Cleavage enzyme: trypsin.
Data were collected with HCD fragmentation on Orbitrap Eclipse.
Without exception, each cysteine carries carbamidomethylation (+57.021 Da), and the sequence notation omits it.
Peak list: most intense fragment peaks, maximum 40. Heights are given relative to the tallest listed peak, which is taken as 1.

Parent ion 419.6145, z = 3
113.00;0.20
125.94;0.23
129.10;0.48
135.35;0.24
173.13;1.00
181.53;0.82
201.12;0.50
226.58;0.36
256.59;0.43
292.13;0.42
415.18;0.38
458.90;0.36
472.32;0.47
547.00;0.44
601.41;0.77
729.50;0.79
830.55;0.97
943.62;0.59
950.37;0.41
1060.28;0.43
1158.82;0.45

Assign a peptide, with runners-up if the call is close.
LSILTKSLLLR
Confidence: 99%
Competing matches: -

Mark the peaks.
- a2, 173.13
- b2, 201.12
- y8 2+, 472.32
- y5, 601.41
- y6, 729.50
- y7, 830.55

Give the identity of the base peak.
The signal at m/z 173.13 is annotated a2: the first 2 residues (LS), charge 1+, minus CO.